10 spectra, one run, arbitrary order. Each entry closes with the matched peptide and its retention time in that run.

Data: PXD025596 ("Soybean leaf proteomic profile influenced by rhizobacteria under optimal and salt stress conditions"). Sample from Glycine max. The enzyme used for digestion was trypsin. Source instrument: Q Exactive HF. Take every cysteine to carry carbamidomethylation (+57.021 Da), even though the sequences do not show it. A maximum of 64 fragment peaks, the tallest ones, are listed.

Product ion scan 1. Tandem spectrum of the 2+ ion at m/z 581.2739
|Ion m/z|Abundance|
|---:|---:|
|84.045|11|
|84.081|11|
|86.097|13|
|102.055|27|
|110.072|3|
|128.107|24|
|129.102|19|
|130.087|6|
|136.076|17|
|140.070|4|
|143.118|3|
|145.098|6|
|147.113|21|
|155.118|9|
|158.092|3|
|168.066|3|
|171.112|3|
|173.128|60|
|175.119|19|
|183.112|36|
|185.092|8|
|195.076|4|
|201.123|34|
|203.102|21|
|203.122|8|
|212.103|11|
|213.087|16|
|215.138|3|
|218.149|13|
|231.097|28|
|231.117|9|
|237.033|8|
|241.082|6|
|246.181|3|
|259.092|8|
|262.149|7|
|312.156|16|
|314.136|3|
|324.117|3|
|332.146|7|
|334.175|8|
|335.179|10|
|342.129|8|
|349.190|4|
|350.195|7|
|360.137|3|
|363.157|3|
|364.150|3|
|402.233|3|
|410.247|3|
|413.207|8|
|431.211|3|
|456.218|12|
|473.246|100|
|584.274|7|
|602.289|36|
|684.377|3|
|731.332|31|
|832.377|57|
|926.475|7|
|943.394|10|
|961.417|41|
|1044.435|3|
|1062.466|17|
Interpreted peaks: {"y1 +R": 175.12, "y2 +S": 262.15, "y4 +PN": 473.25, "y5 +E": 602.29, "y6 +E": 731.33, "y7 +T": 832.38, "y8 +E": 961.42, "y9 +T": 1062.47, "b2 +VT": 201.12, "b4 +ET": 431.21, "y1-NH3": 158.09, "y4-NH3": 456.22, "y5-H2O": 584.27, "b2-H2O": 183.11, "b3-H2O": 312.16, "b4-H2O": 413.21, "a2": 173.13, "internal TE-CO": 203.10, "internal PN": 212.10, "internal TE-H2O": 213.09, "internal TE": 231.10, "internal EE-H2O": 241.08, "internal EE": 259.09, "internal TET-H2O": 314.14, "internal TET": 332.15, "internal ETE-H2O": 342.13, "internal ETE": 360.14, "imm. E-H2O": 84.05, "imm. E": 102.06}
Best hit: VTETEEPNSR (near certain)
Recorded at 33.4 min

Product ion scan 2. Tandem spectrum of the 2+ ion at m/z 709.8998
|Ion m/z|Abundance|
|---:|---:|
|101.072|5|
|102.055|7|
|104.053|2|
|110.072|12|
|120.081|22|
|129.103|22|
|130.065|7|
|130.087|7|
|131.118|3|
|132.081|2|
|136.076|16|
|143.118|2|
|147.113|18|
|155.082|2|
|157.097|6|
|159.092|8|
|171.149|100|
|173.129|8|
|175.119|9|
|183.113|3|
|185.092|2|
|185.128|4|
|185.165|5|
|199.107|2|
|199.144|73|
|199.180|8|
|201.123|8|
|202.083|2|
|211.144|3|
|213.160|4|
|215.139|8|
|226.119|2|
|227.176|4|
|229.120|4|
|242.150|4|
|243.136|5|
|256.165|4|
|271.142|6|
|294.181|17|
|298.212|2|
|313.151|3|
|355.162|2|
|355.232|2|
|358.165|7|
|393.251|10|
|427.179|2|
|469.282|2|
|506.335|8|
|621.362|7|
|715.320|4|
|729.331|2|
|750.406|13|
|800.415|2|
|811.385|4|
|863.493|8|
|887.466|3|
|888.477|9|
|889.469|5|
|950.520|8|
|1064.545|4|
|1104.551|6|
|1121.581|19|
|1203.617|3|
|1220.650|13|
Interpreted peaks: {"y1 +K": 147.11, "y2 +F": 294.18, "y3 +V": 393.25, "y4 +I": 506.34, "y5 +D": 621.36, "y6 +E": 750.41, "y7 +L": 863.49, "y8 +S": 950.52, "y10 +GN": 1121.58, "y11 +V": 1220.65, "b2 +VV": 199.14, "b3 +V": 298.21, "b4 +G": 355.23, "b5 +N": 469.28, "y1-H2O": 129.10, "y1-NH3": 130.09, "y10-NH3": 1104.55, "y11-NH3": 1203.62, "a2": 171.15, "internal VG": 157.10, "internal SL-CO": 173.13, "internal SL-H2O": 183.11, "internal IV-CO": 185.17, "internal SL": 201.12, "internal NS": 202.08, "internal IV": 213.16, "internal LE-CO": 215.14, "internal DI": 229.12, "internal LE": 243.14, "internal VVG": 256.17, "internal VGN": 271.14, "imm. E": 102.06, "imm. F": 120.08}
Best hit: VVVGNSLEDIVFK (near certain)
Recorded at 109.3 min

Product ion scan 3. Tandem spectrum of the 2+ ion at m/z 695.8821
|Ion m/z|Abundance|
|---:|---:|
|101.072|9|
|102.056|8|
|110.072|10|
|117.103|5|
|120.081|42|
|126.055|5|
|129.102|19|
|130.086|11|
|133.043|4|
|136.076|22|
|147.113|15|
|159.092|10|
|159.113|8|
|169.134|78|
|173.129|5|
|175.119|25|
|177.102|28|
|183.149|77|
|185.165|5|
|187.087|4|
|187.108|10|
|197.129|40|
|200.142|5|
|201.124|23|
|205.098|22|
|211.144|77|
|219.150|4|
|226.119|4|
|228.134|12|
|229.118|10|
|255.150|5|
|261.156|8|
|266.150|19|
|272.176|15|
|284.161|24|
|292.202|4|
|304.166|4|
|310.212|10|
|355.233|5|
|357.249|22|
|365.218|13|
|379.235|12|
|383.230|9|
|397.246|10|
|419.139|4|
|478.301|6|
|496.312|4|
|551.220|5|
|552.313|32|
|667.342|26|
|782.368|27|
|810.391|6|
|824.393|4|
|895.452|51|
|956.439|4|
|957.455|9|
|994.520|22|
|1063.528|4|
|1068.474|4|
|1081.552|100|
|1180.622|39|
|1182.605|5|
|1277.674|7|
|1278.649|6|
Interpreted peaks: {"y1 +R": 175.12, "y4 +YTI": 552.31, "y5 +D": 667.34, "y6 +D": 782.37, "y7 +I": 895.45, "y8 +V": 994.52, "y9 +S": 1081.55, "y10 +V": 1180.62, "y11 +P": 1277.67, "b2 +LP": 211.14, "b3 +V": 310.21, "b4 +S": 397.25, "b5 +V": 496.31, "b3-H2O": 292.20, "b4-H2O": 379.24, "b5-H2O": 478.30, "a2": 183.15, "internal VS-CO": 159.11, "internal PV-CO": 169.13, "internal VS": 187.11, "internal PV": 197.13, "internal ID-CO": 201.12, "internal ID": 229.12, "internal PVS-H2O": 266.15, "internal PVS": 284.16, "internal PVSV": 383.23, "imm. Y": 136.08}
Best hit: LPVSVIDDYTIR (near certain)
Recorded at 101.2 min

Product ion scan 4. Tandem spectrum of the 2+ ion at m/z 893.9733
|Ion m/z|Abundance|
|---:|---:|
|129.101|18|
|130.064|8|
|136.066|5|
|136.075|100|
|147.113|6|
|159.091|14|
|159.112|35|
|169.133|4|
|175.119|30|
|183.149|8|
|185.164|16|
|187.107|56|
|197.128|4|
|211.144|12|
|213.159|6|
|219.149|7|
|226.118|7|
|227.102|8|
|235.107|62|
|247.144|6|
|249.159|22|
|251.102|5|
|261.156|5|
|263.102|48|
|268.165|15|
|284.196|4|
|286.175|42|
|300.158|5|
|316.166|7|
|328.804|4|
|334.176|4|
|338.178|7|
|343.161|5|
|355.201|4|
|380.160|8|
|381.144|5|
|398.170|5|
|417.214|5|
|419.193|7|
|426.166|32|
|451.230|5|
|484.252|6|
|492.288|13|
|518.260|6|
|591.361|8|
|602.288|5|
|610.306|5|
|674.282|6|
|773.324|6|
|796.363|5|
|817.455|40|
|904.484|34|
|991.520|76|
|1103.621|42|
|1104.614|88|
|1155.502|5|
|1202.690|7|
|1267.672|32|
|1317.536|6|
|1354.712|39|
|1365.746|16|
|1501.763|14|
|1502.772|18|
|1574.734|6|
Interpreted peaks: {"y1 +R": 175.12, "y4 +GFL": 492.29, "y5 +V": 591.36, "y7 +PE": 817.46, "y8 +S": 904.48, "y9 +S": 991.52, "y10 +I": 1104.61, "y11 +Y": 1267.67, "y12 +S": 1354.71, "y13 +F": 1501.76, "b2 +SV": 187.11, "b3 +V": 286.18, "b3-H2O": 268.17, "a2": 159.11, "internal VF-CO": 219.15, "internal PE": 227.10, "internal FS": 235.11, "internal VF": 247.14, "internal SY": 251.10, "internal VFS-H2O": 316.17, "internal VFS": 334.18, "internal FSY-H2O": 380.16, "internal FSY": 398.17, "imm. Y": 136.08, "y13 13C": 1502.77}
Best hit: SVVFSYISSPEVGFLR (near certain)
Recorded at 117.6 min

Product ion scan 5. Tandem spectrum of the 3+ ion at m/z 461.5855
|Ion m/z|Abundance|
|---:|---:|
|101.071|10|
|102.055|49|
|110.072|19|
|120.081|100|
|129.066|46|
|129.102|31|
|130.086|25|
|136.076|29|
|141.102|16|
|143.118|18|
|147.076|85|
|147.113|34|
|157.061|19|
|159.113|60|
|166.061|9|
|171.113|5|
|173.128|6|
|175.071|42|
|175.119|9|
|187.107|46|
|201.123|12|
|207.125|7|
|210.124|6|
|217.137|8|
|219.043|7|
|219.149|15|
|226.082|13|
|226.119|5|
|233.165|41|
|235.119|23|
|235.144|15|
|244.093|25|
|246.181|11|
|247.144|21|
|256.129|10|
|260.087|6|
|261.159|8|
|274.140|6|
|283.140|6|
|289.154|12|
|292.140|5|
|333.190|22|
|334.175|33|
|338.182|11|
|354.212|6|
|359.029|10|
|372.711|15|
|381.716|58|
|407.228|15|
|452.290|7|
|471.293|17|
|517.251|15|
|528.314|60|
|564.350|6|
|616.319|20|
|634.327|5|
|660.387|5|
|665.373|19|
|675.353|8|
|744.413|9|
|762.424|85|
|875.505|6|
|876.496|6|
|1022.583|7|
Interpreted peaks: {"y1 +K": 147.11, "y2 +V": 246.18, "y3²⁺ +A": 159.11, "y5 +PG": 471.29, "y6 +G": 528.31, "y7 +H": 665.37, "y7²⁺": 333.19, "y8 +P": 762.42, "y8²⁺": 381.72, "y9 +I": 875.51, "y10 +F": 1022.58, "b2 +SS": 175.07, "y1-H2O": 129.10, "y1-NH3": 130.09, "b2-H2O": 157.06, "b3-H2O": 244.09, "a2": 147.08, "internal GA-CO": 101.07, "internal GA": 129.07, "internal AV-CO": 143.12, "internal AV": 171.11, "internal SV": 187.11, "internal PH-CO": 207.13, "internal VF-CO": 219.15, "internal PGA": 226.12, "internal FI-CO": 233.17, "internal PH": 235.12, "internal VF": 247.14, "internal SSV-H2O": 256.13, "internal FI": 261.16, "internal SSV": 274.14, "internal GPGA": 283.14, "internal PHG": 292.14, "internal SVF": 334.18, "internal PHGPGA": 517.25, "imm. H": 110.07, "imm. F": 120.08}
Best hit: SSSVFIPHGPGAVK (near certain)
Recorded at 69.9 min

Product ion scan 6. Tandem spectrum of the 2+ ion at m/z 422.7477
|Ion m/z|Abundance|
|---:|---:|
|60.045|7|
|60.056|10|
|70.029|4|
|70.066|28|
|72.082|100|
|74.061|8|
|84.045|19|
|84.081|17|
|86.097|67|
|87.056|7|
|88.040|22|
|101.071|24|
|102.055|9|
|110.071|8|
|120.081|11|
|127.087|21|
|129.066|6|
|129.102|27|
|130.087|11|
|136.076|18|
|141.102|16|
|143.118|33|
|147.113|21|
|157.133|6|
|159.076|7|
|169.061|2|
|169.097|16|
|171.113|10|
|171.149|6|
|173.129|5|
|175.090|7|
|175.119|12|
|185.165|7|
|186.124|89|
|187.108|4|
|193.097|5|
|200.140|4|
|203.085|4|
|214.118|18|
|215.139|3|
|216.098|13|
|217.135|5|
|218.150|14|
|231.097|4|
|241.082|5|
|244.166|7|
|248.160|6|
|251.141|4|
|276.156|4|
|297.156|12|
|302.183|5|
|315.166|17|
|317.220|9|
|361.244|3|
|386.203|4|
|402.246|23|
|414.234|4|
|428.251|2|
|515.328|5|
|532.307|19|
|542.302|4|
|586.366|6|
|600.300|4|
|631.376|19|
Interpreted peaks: {"y1 +K": 147.11, "y2 +A": 218.15, "y3 +V": 317.22, "y5 +SQ": 532.31, "y6 +V": 631.38, "b2 +NV": 214.12, "y1-H2O": 129.10, "y1-NH3": 130.09, "y2-H2O": 200.14, "y4-NH3": 428.25, "a1": 87.06, "a2": 186.12, "p-NH3²⁺": 414.23, "internal VSQ-H2O": 297.16, "internal VSQ": 315.17, "internal SQVA": 386.20, "imm. S": 60.05, "imm. V": 72.08, "imm. Q-NH3": 84.05, "imm. K-NH3": 84.08, "imm. Q": 101.07}
Best hit: NVVSQVAK (near certain)
Recorded at 45.5 min

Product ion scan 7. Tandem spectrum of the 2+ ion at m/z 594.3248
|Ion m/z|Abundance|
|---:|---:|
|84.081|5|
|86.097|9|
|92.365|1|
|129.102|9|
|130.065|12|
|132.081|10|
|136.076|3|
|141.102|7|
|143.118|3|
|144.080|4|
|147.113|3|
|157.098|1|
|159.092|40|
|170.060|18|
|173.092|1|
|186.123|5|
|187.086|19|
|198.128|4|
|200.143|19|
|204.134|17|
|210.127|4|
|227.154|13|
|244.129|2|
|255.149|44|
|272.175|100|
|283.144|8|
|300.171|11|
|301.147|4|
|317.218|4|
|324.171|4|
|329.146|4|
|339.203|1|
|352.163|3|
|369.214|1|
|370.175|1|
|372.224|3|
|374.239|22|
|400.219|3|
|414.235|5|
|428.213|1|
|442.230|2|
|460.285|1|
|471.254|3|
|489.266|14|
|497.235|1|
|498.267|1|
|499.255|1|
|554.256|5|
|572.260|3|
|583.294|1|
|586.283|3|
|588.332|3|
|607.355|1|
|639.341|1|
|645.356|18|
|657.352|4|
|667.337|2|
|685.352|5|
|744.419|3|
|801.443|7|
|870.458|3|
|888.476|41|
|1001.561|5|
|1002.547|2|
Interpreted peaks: {"y1 +K": 147.11, "y2 +G": 204.13, "y3 +I": 317.22, "y4 +G": 374.24, "y5 +D": 489.27, "y6 +V": 588.33, "y7 +G": 645.36, "y8 +V": 744.42, "y9 +G": 801.44, "y10 +S": 888.48, "y11 +I": 1001.56, "b2 +WI": 300.17, "y1-H2O": 129.10, "y2-H2O": 186.12, "y5-H2O": 471.25, "a2": 272.18, "internal GV": 157.10, "internal SGV": 244.13, "internal GVDG": 329.15, "imm. K-NH3": 84.08, "imm. L/I": 86.10, "imm. W": 159.09}
Best hit: WISGVGVDGIGK (near certain)
Recorded at 89.5 min

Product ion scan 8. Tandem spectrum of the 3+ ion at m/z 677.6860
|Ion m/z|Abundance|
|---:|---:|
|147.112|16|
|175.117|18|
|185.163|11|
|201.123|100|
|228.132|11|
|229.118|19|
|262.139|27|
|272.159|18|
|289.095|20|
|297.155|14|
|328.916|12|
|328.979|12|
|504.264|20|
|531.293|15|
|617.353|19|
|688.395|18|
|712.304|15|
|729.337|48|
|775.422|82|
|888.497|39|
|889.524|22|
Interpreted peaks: {"y1 +K": 147.11, "y2 +D": 262.14, "y4 +LE": 504.26, "y5 +L": 617.35, "y6 +A": 688.40, "y7 +S": 775.42, "y8 +I": 888.50, "b3 +GAC": 289.10, "b7": 729.34, "b7-NH3": 712.30, "internal IS": 201.12, "internal VQ": 228.13, "internal LD": 229.12, "internal ISA": 272.16}
Best hit: GACVQNVLDSVISALLEDK (near certain)
Recorded at 159.2 min

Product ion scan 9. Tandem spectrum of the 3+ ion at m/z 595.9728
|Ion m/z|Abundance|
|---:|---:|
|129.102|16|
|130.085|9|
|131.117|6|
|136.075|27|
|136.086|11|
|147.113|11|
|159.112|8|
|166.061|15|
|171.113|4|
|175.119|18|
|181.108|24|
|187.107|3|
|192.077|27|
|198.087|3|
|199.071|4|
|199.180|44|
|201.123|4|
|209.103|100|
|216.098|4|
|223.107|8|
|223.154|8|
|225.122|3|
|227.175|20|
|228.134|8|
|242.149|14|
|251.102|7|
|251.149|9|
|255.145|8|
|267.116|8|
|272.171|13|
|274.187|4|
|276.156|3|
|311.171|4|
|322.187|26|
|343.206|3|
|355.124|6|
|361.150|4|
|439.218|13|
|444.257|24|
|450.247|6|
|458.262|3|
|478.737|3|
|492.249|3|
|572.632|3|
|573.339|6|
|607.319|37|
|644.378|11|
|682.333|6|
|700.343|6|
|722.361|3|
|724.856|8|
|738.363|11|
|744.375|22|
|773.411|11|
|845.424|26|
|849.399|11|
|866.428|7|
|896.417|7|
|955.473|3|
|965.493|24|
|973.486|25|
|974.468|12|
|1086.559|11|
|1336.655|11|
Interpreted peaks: {"y1 +R": 175.12, "y2 +P": 272.17, "y3 +A": 343.21, "y4 +T": 444.26, "y5 +Y": 607.32, "y6 +H": 744.38, "y7 +T": 845.42, "y8 +Q": 973.49, "y9 +I": 1086.56, "y11 +SY": 1336.66, "b2 +AH": 209.10, "b3 +L": 322.19, "b4 +Q": 450.25, "b6 +SY": 700.34, "b12²⁺": 722.36, "y2-NH3": 255.15, "y8-H2O": 955.47, "y8-NH3²⁺": 478.74, "b6-H2O": 682.33, "a2": 181.11, "internal QS-H2O": 198.09, "internal QS": 216.10, "internal SY-CO": 223.11, "internal HL-CO": 223.15, "internal LQ": 242.15, "internal SY": 251.10, "internal HL": 251.15, "imm. Y": 136.08}
Best hit: AHLQSYIQTHYTAPR (near certain)
Recorded at 70.0 min

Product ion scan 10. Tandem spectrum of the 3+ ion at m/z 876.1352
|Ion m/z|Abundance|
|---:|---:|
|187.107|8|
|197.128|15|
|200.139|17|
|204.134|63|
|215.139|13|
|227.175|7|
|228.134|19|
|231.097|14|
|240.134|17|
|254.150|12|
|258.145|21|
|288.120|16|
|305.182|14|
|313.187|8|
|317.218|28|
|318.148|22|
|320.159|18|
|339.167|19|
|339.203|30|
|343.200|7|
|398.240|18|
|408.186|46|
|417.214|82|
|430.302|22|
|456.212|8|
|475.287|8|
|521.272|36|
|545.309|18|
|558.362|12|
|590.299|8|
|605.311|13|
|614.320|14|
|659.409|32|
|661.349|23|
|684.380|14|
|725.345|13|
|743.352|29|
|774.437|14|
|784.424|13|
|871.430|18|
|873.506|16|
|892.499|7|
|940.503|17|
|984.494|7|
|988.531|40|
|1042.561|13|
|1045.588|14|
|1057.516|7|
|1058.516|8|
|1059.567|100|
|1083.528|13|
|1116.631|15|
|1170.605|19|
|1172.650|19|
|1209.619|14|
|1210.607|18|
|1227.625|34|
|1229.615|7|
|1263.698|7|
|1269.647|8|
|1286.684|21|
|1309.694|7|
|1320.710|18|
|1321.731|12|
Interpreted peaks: {"y2 +GK": 204.13, "y3 +I": 317.22, "y4 +L": 430.30, "y5 +Q": 558.36, "y6 +T": 659.41, "y8 +DV": 873.51, "y9 +D": 988.53, "y10 +A": 1059.57, "y11 +I": 1172.65, "y12 +N": 1286.68, "b3 +AVS": 258.15, "b9": 940.50, "b11 +TE": 1170.61, "b12 +G": 1227.63, "b12²⁺": 614.32, "b15²⁺ +LNI": 784.42, "b19²⁺": 984.49, "y2-NH3": 187.11, "b3-H2O": 240.13, "b4-H2O": 339.20, "b12-H2O": 1209.62, "b12-NH3": 1210.61, "b12-H2O²⁺": 605.31, "internal LN-CO": 200.14, "internal LI": 227.18, "internal LN": 228.13, "internal TE": 231.10, "internal TEG": 288.12, "internal TQL": 343.20, "internal GLNI": 398.24, "internal PQTE": 456.21}
Best hit: AVSVKPQTETEGLNIADDVTQLIGK (near certain)
Further peaks fit a co-eluting peptide: VAM(ox)LGFAASLLGEGITGK [z=2] - y3 305.18, b3 318.15, y5 475.29, y7 661.35, y8 774.44, y11 1045.59, y12 1116.63, y13 1263.70, y14 1320.71
Recorded at 119.7 min